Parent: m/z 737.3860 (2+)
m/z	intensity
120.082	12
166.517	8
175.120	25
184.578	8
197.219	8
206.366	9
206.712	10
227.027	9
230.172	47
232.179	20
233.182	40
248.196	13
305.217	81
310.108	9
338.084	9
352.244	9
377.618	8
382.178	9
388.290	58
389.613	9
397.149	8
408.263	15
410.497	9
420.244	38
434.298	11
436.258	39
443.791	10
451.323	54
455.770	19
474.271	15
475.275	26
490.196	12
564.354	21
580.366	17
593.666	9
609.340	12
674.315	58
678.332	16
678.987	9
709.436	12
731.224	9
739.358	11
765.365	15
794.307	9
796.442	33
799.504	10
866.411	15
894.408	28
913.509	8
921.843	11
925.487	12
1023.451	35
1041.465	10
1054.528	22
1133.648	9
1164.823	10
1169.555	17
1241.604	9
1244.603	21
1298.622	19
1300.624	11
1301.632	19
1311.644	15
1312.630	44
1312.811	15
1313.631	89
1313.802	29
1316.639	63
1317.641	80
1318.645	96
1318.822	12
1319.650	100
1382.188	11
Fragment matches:
- y1+, 451.323
- y2+, 580.366
- y4+, 796.442
- y5+, 925.487
- y6+, 1054.528
- b1+, 420.244
- b3+, 678.332
- b4+, 765.365
- b5+, 894.408
- b6+, 1023.451
- y1-NH3+, 434.298
- a5+, 866.411
- intact tag, 305.217
Suggested sequence: [TMTpro]-DEESEEK[TMTpro]
Certainty: 99%
Modifications: a TMTpro tag on the N-terminus and a TMTpro tag on K7 | Intensity explained: 22% | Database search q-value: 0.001 | Protein match: Immunoglobulin-binding protein 1 (Igbp1, Q61249) | Position in protein: 308-314 | Protein's organism: Mus musculus | Precursor neutral mass: 1472.757 Da | Order taken from the database: none

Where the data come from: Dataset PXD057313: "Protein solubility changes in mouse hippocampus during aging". The sample material stems from Mus musculus. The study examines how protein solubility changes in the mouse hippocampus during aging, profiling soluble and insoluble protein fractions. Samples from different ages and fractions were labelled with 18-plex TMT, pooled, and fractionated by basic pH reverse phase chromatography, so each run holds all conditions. The sample: run type: fraction series; material: hippocampus; fraction: 8. Protein cleavage by trypsin. Instrument and fragmentation method: Orbitrap Exploris 480, HCD.